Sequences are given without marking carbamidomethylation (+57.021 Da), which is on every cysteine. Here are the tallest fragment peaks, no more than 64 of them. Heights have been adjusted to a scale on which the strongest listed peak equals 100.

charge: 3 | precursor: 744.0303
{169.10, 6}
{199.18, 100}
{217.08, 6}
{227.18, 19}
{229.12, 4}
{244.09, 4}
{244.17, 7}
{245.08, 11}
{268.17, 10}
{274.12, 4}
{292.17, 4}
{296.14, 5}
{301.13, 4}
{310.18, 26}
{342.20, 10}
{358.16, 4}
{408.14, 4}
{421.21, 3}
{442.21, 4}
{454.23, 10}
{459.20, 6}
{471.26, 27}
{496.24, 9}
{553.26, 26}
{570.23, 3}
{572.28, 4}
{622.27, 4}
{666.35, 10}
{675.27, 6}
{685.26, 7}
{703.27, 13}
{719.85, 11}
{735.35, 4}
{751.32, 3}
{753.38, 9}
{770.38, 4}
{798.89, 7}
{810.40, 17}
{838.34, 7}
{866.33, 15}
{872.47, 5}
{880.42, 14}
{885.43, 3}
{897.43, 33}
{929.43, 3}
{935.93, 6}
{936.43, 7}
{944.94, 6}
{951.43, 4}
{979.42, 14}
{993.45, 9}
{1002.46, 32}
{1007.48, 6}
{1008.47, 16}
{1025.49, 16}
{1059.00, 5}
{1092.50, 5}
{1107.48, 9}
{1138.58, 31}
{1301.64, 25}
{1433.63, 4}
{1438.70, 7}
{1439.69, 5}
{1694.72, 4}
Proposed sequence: LIDEYGTHYLQSGSLGGEYK
Estimated confidence: secure, 99%
Modified residues: none
Molecular formula: C100H148N24O34
Precursor mass error: +4.5 ppm
Matched intensity: 74%
Fragment matches:
- y2, 310.18
- y4, 496.24
- y5, 553.26
- y6, 666.35
- y7, 753.38
- y8, 810.40
- y9, 897.43
- y10, 1025.49
- y11, 1138.58
- y12, 1301.64
- y13, 1438.70
- y13++, 719.85
- y14++, 770.38
- y15++, 798.89
- y16++, 880.42
- y17++, 944.94
- y18++, 1002.46
- y19++, 1059.00
- b2, 227.18
- b3, 342.20
- b8, 929.43
- b9, 1092.50
- y2-H2O, 292.17
- y3-H2O, 421.21
- y10-H2O, 1007.48
- y10-NH3, 1008.47
- y17-H2O++, 935.93
- y17-NH3++, 936.43
- y18-H2O++, 993.45
- a2, 199.18
- int DE-CO, 217.08
- int ID, 229.12
- int GGE, 244.09
- int DE, 245.08
- int GTH, 296.14
- int HY, 301.13
- int IDE, 358.16
- int DEY, 408.14
- int YGTH, 459.20

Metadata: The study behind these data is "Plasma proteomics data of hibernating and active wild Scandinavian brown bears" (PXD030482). Material from Ursus arctos arctos was analysed. Recorded for this sample: material: blood plasma (EDTA); extract: 50K MWCO filter permeate. Proteolysis was carried out with trypsin. Fragmentation by HCD; spectra measured on Q Exactive HF.